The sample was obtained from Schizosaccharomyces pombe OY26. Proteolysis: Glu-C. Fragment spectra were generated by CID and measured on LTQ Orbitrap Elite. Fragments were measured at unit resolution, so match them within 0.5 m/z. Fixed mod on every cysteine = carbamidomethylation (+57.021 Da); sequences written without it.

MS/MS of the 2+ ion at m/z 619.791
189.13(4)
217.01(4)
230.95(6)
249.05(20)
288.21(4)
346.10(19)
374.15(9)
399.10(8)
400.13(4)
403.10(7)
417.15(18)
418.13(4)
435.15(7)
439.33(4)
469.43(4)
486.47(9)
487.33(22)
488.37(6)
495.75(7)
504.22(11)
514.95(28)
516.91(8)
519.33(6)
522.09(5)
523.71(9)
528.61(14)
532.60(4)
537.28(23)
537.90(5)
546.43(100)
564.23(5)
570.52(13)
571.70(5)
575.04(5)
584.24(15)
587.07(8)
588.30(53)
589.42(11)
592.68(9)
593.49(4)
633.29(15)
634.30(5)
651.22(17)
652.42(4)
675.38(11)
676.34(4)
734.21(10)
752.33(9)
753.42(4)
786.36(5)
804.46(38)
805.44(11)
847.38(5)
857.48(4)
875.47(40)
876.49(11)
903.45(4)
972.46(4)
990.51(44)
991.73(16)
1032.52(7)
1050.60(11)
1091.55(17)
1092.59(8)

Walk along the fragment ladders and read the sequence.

The precursor is at m/z 619.791, its charge is 2+, and its neutral mass is 1237.567 Da.

y ions: C-terminus first, starting mass water plus a proton (19.018):
y2 249.05: +230.03 = perhaps D + D, or E + T, or M + V (order unknown)
y ion 435.15: +186.10 = perhaps W, or A + D, or E + G, or S + V (order unknown)
y ion 564.23: +129.08 = E
y ion 651.22: +86.99 = S
y ion 752.33: +101.11 = T
y ion 1050.60: +298.27 = an open gap
Final y -> MH+: 187.97 = perhaps G + M, or S + T (order unknown)

b series, read from the N-terminus, starting from a proton (1.007):
b2 189.13: +188.12 = perhaps G + M, or S + T (order unknown)
b4 374.15: +185.02 = perhaps A + N, or G + K/Q (order unknown)
b5 487.33: +113.18 = L/I
b6 588.30: +100.97 = T
b7 675.38: +87.08 = S
b8 804.46: +129.08 = E
b9 875.47: +71.01 = A
b10 990.51: +115.04 = D
b11 1091.55: +101.04 = T
Last b -> MH+ - H2O (whole peptide): 129.01 = E

Putting the steps together: <188.12><185.02>LTSEADTE. This is not a full sequence. L is written for L/I.

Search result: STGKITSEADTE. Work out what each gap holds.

ST accounts for the 188.12 gap (calc. 188.080).
GK accounts for the 185.02 gap (calc. 185.116).
Calculated mass 1237.567 Da; observed 1237.567 Da.

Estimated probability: 0.99
Peak annotations:
* 189.13 = b2
* 249.05 = y2
* 346.10 = y3-H2O
* 374.15 = b4
* 417.15 = y4-H2O
* 435.15 = y4
* 469.43 = b5-H2O
* 487.33 = b5
* 488.37 = b5 13C
* 546.43 = b11 2+
* 564.23 = y5
* 588.30 = b6
* 589.42 = b6 13C
* 633.29 = y6-H2O
* 634.30 = y6-H2O 13C
* 651.22 = y6
* 675.38 = b7
* 676.34 = b7 13C
* 734.21 = y7-H2O
* 752.33 = y7
* 753.42 = y7 13C
* 786.36 = b8-H2O
* 804.46 = b8
* 805.44 = b8 13C
* 847.38 = y8-H2O
* 857.48 = b9-H2O
* 875.47 = b9
* 876.49 = b9 13C
* 972.46 = b10-H2O
* 990.51 = b10
* 1032.52 = y10-H2O
* 1050.60 = y10
* 1091.55 = b11
* 1092.59 = b11 13C